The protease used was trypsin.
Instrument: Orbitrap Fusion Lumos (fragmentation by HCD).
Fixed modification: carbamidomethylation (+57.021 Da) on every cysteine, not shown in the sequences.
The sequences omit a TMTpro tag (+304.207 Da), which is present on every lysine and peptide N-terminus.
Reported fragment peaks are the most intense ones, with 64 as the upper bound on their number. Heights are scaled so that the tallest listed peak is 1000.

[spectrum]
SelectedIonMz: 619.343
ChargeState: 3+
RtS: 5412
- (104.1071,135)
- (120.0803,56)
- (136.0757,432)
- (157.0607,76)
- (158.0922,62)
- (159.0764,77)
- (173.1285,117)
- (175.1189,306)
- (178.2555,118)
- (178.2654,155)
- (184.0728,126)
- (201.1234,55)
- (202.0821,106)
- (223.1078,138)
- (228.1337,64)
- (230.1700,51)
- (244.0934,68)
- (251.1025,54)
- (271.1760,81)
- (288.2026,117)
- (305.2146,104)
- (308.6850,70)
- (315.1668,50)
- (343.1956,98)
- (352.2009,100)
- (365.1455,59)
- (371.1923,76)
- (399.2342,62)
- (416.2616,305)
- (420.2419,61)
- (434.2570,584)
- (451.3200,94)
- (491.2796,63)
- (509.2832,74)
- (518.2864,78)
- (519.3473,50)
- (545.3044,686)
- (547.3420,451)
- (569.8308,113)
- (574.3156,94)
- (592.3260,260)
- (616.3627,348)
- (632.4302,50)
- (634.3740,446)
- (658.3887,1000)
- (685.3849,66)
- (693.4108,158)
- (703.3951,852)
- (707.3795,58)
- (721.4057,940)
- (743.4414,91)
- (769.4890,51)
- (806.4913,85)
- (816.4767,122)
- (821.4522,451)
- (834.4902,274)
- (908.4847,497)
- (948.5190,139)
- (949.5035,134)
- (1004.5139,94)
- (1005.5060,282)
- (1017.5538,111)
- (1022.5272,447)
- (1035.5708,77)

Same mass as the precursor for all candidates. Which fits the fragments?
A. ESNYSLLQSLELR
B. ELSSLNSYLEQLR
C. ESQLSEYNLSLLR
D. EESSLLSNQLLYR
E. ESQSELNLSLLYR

B fits best. b and y ion matches: 3 for A, 14 for B, 3 for C, 2 for D and 2 for E.

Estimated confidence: 0.99
Fragment matches: 136.0757 -> immonium Y | 158.0922 -> y1-NH3 | 173.1285 -> internal LS-CO | 175.1189 -> y1 | 184.0728 -> internal NS-H2O | 201.1234 -> internal LS | 202.0821 -> internal NS | 223.1078 -> internal SY-CO | 228.1337 -> internal LN | 251.1025 -> internal SY | 271.1760 -> y2-NH3 | 288.2026 -> y2 | 305.2146 -> whole tag | 315.1668 -> internal SLN | 365.1455 -> internal NSY | 371.1923 -> internal LEQ | 399.2342 -> y3-NH3 | 416.2616 -> y3 | 434.2570 -> b1 | 519.3473 -> a2 | 545.3044 -> y4 | 547.3420 -> b2 | 616.3627 -> b3-H2O | 634.3740 -> b3 | 658.3887 -> y5 | 693.4108 -> a4 | 703.3951 -> b4-H2O | 721.4057 -> b4 | 806.4913 -> a5 | 816.4767 -> b5-H2O | 821.4522 -> y6 | 834.4902 -> b5 | 908.4847 -> y7 | 1004.5139 -> y8-H2O | 1005.5060 -> y8-NH3 | 1017.5538 -> b7-H2O | 1022.5272 -> y8 | 1035.5708 -> b7